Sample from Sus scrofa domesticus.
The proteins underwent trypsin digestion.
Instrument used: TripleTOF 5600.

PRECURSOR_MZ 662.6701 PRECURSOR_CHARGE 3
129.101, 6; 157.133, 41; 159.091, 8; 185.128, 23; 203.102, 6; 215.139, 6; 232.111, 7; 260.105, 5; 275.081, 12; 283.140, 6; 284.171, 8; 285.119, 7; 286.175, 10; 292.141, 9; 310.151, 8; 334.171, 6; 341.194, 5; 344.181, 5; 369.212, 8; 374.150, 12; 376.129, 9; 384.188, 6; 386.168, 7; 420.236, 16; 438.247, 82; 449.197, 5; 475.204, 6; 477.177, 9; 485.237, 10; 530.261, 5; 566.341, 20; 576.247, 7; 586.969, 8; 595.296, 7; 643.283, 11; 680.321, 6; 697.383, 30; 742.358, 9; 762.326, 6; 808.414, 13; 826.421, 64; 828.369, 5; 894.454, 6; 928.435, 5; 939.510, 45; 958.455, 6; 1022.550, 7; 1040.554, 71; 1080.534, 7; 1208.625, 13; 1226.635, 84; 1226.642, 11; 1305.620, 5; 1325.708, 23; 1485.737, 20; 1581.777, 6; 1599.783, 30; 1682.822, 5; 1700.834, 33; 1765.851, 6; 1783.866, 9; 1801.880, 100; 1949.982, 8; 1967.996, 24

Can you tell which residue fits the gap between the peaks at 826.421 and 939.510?
The distance between the peaks is 113.089, which fits the residue mass of leucine or isoleucine (L/I), 113.084.

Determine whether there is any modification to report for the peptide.
Yes, it is modified: carbamidomethylation on C6.

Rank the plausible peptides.
#1 ALTTNC[Carbamidomethyl]VWTIEMKPGHK, probability 99%

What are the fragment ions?
m/z 129.101: y_1-H2O
m/z 157.133: a_2
m/z 159.091: imm(W)
m/z 185.128: b_2
m/z 203.102: int TT
m/z 215.139: int LT
m/z 232.111: int C[Carbamidomethyl]V-CO
m/z 260.105: int C[Carbamidomethyl]V
m/z 275.081: int NC[Carbamidomethyl]
m/z 284.171: y_2
m/z 286.175: b_3
m/z 292.141: int PGH
m/z 341.194: y_3
m/z 344.181: int TIE
m/z 369.212: b_4-H2O
m/z 374.150: int NC[Carbamidomethyl]V
m/z 376.129: int TNC[Carbamidomethyl]
m/z 420.236: y_4-H2O
m/z 438.247: y_4
m/z 477.177: int TTNC[Carbamidomethyl]
m/z 530.261: int WTIE
m/z 566.341: y_5
m/z 643.283: b_6-H2O
m/z 697.383: y_6
m/z 742.358: b_7-H2O
m/z 808.414: y_7-H2O
m/z 826.421: y_7
m/z 928.435: b_8-H2O
m/z 939.510: y_8
m/z 1022.550: y_9-H2O
m/z 1040.554: y_9
m/z 1208.625: y_10-H2O
m/z 1226.635: y_10
m/z 1325.708: y_11
m/z 1485.737: y_12
m/z 1581.777: y_13-H2O
m/z 1599.783: y_13
m/z 1682.822: y_14-H2O
m/z 1700.834: y_14
m/z 1783.866: y_15-H2O
m/z 1801.880: y_15

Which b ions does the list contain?
b2 and b3.